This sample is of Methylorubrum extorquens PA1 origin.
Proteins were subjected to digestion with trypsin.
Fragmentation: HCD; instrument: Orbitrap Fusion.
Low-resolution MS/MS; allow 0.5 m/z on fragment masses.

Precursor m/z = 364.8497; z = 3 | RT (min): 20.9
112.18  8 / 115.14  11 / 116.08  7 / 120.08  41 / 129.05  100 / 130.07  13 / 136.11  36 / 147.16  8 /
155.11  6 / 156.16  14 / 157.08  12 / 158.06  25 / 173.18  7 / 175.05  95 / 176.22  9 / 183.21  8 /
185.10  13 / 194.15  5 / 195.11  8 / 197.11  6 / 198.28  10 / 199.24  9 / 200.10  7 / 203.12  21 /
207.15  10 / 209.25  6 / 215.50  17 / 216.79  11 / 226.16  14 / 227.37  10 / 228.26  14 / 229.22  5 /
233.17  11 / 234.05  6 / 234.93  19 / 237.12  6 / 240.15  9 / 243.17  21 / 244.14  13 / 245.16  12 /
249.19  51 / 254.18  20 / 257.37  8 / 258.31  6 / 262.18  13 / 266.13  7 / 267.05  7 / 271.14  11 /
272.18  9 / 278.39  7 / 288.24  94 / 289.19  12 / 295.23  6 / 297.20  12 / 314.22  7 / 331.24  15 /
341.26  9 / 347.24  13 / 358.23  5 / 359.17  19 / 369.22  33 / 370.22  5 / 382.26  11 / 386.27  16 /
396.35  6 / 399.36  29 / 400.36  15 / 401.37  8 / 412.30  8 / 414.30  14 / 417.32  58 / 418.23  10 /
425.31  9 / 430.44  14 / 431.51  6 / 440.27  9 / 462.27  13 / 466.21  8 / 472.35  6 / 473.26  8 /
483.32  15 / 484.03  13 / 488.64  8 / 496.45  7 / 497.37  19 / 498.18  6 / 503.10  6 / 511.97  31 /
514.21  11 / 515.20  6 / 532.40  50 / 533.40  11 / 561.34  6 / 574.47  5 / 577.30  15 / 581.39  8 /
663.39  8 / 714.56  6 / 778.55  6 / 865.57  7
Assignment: VKSDMDELR
P(correct): 0.99
Formula: C44H77N13O17S
Calculated mass: 1091.5281 Da
Error: -0.8 ppm
Fragment annotation: 175.05 y1; 228.26 b2; 288.24 y2; 297.20 b3-H2O; 359.17 precursor-H2O+++; 412.30 b4-H2O; 417.32 y3; 418.23 y3 isotope; 430.44 b4; 497.37 y8++; 532.40 y4; 533.40 y4 isotope; 561.34 b5; 663.39 y5; 778.55 y6; 865.57 y7